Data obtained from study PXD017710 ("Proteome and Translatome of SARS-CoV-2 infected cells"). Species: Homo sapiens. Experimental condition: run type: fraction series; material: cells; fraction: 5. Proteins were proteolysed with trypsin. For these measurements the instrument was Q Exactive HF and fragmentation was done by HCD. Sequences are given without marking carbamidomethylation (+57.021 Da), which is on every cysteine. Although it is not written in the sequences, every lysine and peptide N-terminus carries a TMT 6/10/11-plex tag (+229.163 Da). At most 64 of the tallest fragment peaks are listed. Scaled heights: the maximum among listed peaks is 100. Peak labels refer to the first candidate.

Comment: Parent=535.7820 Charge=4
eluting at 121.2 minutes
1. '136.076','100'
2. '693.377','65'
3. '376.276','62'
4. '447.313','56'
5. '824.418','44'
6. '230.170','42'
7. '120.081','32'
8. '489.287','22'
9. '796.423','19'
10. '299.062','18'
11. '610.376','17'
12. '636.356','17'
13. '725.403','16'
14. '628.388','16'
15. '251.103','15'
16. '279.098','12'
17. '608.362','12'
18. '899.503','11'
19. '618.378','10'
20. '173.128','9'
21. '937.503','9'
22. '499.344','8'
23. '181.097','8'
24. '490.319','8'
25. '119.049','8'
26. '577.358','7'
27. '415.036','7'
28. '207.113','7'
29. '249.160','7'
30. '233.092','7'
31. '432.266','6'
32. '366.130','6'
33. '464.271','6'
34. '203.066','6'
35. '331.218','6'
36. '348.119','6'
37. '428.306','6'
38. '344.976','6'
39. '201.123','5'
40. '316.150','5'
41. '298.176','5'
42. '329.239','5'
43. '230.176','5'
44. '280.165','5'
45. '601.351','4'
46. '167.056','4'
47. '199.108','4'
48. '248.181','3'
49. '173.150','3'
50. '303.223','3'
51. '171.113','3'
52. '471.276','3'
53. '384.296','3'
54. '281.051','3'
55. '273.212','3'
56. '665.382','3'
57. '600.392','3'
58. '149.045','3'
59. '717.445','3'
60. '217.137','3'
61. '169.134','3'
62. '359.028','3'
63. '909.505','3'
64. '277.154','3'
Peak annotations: {"376.276": "y1", "447.313": "y2", "610.376": "y3", "725.403": "y4", "331.218": "b1", "432.266": "b2", "489.287": "b3", "636.356": "b4", "693.377": "b5", "824.418": "b6", "937.503": "b7", "471.276": "b3-18", "303.223": "a1", "608.362": "a4", "665.382": "a5", "796.423": "a6", "909.505": "a7", "173.128": "int(SL-28)", "201.123": "int(SL)", "203.066": "int(DS)", "249.160": "int(IY-28)", "251.103": "int(YD-28)", "277.154": "int(IY)", "279.098": "int(YD)", "316.150": "int(DSL)", "348.119": "int(YDS-18)", "366.130": "int(YDS)", "120.081": "immonium F", "136.076": "immonium Y", "230.170": "intact tag"}
Match: TTGFGMIYDSLDYAK
Confidence in the match: secure
Close rivals: none found
Molecular formula: C92[13C]8H152N18[15N]2O29S
Explained intensity: 75%
Backbone bonds with an ion: 11 of 14
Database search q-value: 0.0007
Measured neutral mass: 2139.099 Da
Stretches of unproven order: Y8-L11